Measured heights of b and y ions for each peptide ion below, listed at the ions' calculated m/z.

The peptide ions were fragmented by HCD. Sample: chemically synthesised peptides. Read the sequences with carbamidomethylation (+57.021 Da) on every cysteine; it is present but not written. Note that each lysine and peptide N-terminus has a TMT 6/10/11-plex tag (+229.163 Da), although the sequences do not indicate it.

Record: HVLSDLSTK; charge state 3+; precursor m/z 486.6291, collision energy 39
184.1182/50 b1²⁺
233.6524/90 b2²⁺
290.1944/100 b3²⁺
333.7104/80 b4²⁺
367.2291/999 b1
376.2757/460 y1
391.2239/350 b5²⁺
466.2975/769 b2
477.3234/430 y2
564.3555/629 y3
579.3816/140 b3
666.4136/40 b4
677.4395/80 y4
781.4406/350 b5
792.4664/30 y5
879.4985/40 y6

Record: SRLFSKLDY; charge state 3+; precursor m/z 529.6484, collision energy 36
182.0812/999 y1
237.1553/999 b2²⁺
297.1081/500 y2
367.2315/167 b4²⁺
410.7476/167 b5²⁺
473.3033/167 b2
586.3874/500 b3
589.3765/500 b6²⁺
703.4320/333 b8²⁺
767.4501/500 y4
820.4879/832 b5
854.4821/999 y5
1001.5505/500 y6
1114.6345/333 y7

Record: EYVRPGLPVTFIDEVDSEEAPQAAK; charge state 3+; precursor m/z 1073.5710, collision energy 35
323.7079/20 y4²⁺
359.2128/110 b1
372.2343/120 y5²⁺
376.2757/480 y1
447.3128/290 y2
518.3500/340 y3
522.2761/50 b2
620.8662/60 b9²⁺
646.4086/120 y4
671.3900/170 b10²⁺
743.4613/999 y5
744.9243/200 b11²⁺
777.4457/80 b4
801.4663/90 b12²⁺
814.4984/270 y6
858.9797/569 b13²⁺
923.5010/340 b14²⁺
931.5199/20 b6
943.5410/100 y7
973.0353/90 b15²⁺
1030.5487/340 b16²⁺
1044.6040/70 b7
1072.5836/60 y8
1138.5861/100 b18²⁺
1159.6156/140 y9
1203.1073/170 b19²⁺
1238.6259/70 b20²⁺
1240.7251/50 b9
1274.6426/90 y10
1341.7728/40 b10
1488.8412/40 b11
1502.7535/50 y12
1716.9523/80 b13

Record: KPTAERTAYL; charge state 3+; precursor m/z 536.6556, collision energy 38
132.1019/120 y1
294.2177/999 b1²⁺
295.1652/180 y2
342.7441/20 b2²⁺
393.2679/100 b3²⁺
428.7865/110 b4²⁺
493.3078/370 b5²⁺
511.2693/40 y9²⁺
587.4281/180 b1
623.3511/120 y5
657.4007/40 b8²⁺
738.9324/40 b9²⁺
752.3937/50 y6
823.4308/100 y7
924.4785/110 y8
1021.5313/829 y9

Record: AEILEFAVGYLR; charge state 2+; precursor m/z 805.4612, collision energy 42
175.1190/739 y1
288.2030/100 y2
301.2073/400 b1
430.2499/999 b2
451.2664/60 y3
508.2878/140 y4
543.3340/490 b3
607.3562/80 y5
656.4180/390 b4
678.3933/100 y6
785.4606/899 b5
825.4617/360 y7
932.5291/350 b6
954.5043/150 y8
1003.5662/300 b7
1067.5884/200 y9
1102.6345/50 b8
1159.6560/100 b9
1180.6725/150 y10
1309.7151/100 y11

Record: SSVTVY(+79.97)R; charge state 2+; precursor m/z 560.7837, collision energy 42
175.1190/999 y1
317.2022/220 b1
404.2343/360 b2
418.1486/170 y2
503.3027/480 b3
517.2170/110 y3
604.3503/879 b4
618.2647/240 y4
703.4188/270 b5
717.3331/130 y5
804.3652/180 y6

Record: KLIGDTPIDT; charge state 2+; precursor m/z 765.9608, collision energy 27
445.2293/150 y4
493.3260/430 b5²⁺
543.8498/190 b6²⁺
546.2770/60 y5
587.4281/30 b1
592.3762/60 b7²⁺
648.9182/420 b8²⁺
700.5121/20 b2
706.4317/999 b9²⁺
813.5963/60 b3
831.4094/10 y8
944.4935/10 y9
985.6447/140 b5
1086.6923/220 b6
1296.8291/20 b8

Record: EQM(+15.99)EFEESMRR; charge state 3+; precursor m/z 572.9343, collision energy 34
175.1190/818 y1
275.1499/726 y4²⁺
331.2201/182 y2
339.6712/726 y5²⁺
359.2128/182 b1
404.1925/91 y6²⁺
477.7267/999 y7²⁺
487.2714/454 b2
542.2480/182 y8²⁺
549.2926/182 y4
634.3068/182 b3
678.3351/91 y5
763.3494/363 b4
771.8419/182 b10²⁺

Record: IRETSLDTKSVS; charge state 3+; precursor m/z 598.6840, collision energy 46
106.0499/40 y1
205.1183/40 y2
250.1813/160 b2²⁺
314.7026/60 b3²⁺
343.2543/230 b1
365.2265/30 b4²⁺
408.7425/120 b5²⁺
465.2845/60 b6²⁺
499.3554/80 b2
522.7980/999 b7²⁺
573.3218/70 b8²⁺
628.3979/70 b3
649.4082/150 y4
729.4457/110 b4
750.4559/270 y5
751.9507/60 b9²⁺
816.4777/170 b5
865.4828/120 y6
929.5618/90 b6
1044.5887/709 b7
1065.5989/50 y8
1145.6364/220 b8
1166.6466/40 y9

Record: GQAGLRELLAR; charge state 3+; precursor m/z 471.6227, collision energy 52
175.1190/999 y1
246.1561/180 y2
287.1917/370 b1
359.2401/130 y3
406.7506/250 b6²⁺
415.2502/679 b2
471.2719/90 b7²⁺
472.3242/140 y4
486.2874/240 b3
527.8140/10 b8²⁺
543.3088/330 b4
584.3560/30 b9²⁺
601.3668/90 y5
656.3929/50 b5

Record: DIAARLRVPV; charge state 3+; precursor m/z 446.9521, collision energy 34
215.1390/811 y2
314.2074/57 y3
345.1971/584 b1
378.7319/170 b5²⁺
405.7690/38 y7²⁺
435.2740/19 b6²⁺
441.2876/75 y8²⁺
458.2812/434 b2
470.3085/94 y4
497.8297/999 y9²⁺
513.3245/113 b7²⁺
529.3184/283 b3
583.3926/189 y5
600.3555/75 b4

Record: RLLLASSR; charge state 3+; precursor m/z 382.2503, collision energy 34
175.1190/460 y1
193.6393/320 b1²⁺
250.1813/100 b2²⁺
262.1510/70 y2
267.1557/20 y5²⁺
306.7234/140 b3²⁺
349.1830/410 y3
363.2654/110 b4²⁺
386.2713/40 b1
398.7840/190 b5²⁺
420.2201/999 y4
442.3000/270 b6²⁺
485.8160/190 b7²⁺
533.3042/470 y5
612.4395/30 b3
646.3882/120 y6
725.5235/20 b4
759.4723/90 y7